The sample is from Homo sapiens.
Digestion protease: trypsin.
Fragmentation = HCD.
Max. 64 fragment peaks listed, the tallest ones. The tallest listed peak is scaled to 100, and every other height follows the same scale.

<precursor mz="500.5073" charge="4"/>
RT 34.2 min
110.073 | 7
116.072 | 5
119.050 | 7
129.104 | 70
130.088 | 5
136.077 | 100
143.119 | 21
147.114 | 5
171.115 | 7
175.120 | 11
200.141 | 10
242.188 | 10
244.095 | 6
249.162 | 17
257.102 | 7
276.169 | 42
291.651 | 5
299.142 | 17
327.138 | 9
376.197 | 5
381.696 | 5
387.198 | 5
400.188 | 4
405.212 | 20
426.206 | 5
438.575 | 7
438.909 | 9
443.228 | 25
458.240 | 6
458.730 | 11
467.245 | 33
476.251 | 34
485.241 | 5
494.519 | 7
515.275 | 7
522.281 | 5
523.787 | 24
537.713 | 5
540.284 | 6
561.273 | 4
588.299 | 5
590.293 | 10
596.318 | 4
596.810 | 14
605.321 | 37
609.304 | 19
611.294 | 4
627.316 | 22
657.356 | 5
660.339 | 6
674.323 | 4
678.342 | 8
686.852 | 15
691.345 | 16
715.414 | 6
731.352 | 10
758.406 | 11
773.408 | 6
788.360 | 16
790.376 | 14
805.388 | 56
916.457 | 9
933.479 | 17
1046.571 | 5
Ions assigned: 136.077 Y immonium | 175.120 y1+ | 200.141 b2+ | 242.188 int(LK) | 244.095 int(QD) | 276.169 y2+ | 299.142 int(YY-CO) | 327.138 int(YY) | 387.198 y3-H2O+ | 405.212 y3+ | 426.206 b4-NH3+ | 443.228 b4+ | 458.240 y11+++ | 458.730 y8-NH3++ | 467.245 y8++ | 476.251 y4+ | 515.275 y9-NH3++ | 523.787 y9++ | 540.284 b5+ | 590.293 y5+ | 596.318 y10-H2O++ | 596.810 y10-NH3++ | 605.321 y10++ | 609.304 b6-H2O+ | 627.316 b6+ | 674.323 y6-NH3+ | 678.342 y11-NH3++ | 686.852 y11++ | 691.345 y6+ | 788.360 y7-NH3+ | 790.376 b7+ | 805.388 y7+ | 916.457 y8-NH3+ | 933.479 y8+ | 1046.571 y9+
What it could be:
#1 AKQDPSYYLKNTNAETR (98%)
Formula: C86H135N25O30 | Theoretical neutral mass: 1997.9807 Da | Intensity explained: 71% | Cleavages seen: 14 of 16 | Observed mass: 1998.000 Da